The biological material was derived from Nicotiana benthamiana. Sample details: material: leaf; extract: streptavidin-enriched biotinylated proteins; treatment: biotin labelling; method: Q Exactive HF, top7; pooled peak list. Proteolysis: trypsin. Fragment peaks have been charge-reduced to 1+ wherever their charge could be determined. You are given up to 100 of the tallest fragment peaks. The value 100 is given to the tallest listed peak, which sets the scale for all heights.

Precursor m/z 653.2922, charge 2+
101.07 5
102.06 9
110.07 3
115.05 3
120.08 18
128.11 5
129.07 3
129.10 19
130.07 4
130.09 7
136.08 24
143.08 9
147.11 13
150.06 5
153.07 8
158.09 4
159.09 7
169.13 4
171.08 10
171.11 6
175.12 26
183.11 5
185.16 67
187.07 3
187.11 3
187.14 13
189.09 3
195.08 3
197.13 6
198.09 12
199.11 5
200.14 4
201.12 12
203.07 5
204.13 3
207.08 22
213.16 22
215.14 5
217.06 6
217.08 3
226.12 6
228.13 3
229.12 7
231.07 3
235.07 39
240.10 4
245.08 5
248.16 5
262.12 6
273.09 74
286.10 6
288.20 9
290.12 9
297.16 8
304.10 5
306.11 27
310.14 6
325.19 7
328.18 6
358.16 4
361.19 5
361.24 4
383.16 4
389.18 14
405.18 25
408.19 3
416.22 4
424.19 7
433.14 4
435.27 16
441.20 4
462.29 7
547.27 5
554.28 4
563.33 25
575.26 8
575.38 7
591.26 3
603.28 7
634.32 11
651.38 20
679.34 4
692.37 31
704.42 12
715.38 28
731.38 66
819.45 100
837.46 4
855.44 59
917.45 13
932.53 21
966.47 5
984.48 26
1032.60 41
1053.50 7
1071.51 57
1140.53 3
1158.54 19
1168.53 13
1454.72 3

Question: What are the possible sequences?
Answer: M[Oxidation]SSEYEQFLR [firm]

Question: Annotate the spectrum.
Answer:
y1: 175.12
y2: 288.20
y3: 435.27
y4: 563.33
y5: 692.37
y6: 855.44
y7: 984.48
y8: 1071.51
y9: 1158.54
b2: 235.07
y1-NH3: 158.09
y7-H2O: 966.47
y8-H2O: 1053.50
y9-H2O: 1140.53
b2-CH4SO: 171.08
b2-H2O: 217.06
b3-H2O: 304.10
b4-H2O: 433.14
a2: 207.08
internal EQF: 405.18
imm(Q): 101.07
imm(E): 102.06
imm(F): 120.08
imm(Y): 136.08

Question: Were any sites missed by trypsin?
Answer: No, none.

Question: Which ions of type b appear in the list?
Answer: b2.

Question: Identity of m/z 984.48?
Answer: For m/z 984.48, the assignment is y7: the last 7 residues (EYEQFLR), charge 1+.